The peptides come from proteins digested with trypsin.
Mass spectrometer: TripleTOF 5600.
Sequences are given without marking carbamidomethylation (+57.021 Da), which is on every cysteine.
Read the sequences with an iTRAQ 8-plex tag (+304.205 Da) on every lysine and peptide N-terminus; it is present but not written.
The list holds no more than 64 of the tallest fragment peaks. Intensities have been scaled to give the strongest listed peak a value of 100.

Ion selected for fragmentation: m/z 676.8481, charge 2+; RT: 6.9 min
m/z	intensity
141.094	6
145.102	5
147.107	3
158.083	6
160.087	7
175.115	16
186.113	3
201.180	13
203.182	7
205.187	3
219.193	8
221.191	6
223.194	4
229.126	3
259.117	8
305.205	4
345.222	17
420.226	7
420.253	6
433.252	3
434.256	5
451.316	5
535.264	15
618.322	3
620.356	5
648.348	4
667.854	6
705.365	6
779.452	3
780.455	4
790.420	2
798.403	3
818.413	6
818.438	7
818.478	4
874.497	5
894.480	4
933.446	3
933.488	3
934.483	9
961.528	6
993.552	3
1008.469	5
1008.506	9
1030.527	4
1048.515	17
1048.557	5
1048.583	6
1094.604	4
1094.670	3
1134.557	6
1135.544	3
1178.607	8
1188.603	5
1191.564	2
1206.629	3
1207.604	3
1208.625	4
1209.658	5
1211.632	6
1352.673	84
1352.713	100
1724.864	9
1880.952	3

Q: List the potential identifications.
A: DDLSGTDVAR (prob. 0.99)

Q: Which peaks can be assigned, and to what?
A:
y1 175.115
y2-NH3 229.126
y3 345.222
b2 535.264
y6 618.322
a3 620.356
b3 648.348
p-H2O++ 667.854
y7 705.365
y8 818.438
y9 933.446
b7 1008.469
b9 1178.607

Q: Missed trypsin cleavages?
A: Missed sites: 0.

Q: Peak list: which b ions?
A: b2, b3, b7 and b9.

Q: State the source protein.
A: ACT domain-containing protein (Ahy_B03g068763, A0A445AAT5), residues 782 to 791 (other genes whose proteins hold it: 1).

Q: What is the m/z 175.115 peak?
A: You are looking at y1 at m/z 175.115, which corresponds to the last residue (R), charge 1+.